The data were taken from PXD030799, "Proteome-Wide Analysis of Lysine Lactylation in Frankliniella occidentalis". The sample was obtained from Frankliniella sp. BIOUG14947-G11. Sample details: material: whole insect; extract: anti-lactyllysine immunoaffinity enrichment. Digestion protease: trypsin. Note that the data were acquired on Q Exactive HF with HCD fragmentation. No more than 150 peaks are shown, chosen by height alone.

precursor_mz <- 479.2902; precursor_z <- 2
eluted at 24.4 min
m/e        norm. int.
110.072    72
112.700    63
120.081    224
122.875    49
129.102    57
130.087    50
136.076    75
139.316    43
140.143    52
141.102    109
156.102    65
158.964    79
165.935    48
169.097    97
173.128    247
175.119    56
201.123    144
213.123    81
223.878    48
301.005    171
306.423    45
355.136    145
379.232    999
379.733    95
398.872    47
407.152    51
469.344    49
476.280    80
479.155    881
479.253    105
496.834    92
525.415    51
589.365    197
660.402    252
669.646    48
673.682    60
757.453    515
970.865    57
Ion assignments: 175.119 y(1) +R; 476.280 y(3) +K[+72.0211]T; 589.365 y(4) +L; 660.402 y(5) +A; 757.453 y(6) +P; 379.232 y(6)++; 201.123 b(2) +VT; 173.128 a(2); 141.102 internal PA-CO; 169.097 internal PA; 379.733 y(6)++ 13C
Peptide call: VTPALK[+72.0211]TR
Match confidence: 90%
Modified residues: lactylation on K6; Calculated mass: 956.5655 Da; Cleavages seen: 5 of 7; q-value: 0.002; Measured neutral mass: 956.566 Da; Order not shown by the fragments: V1-T2, K6-T7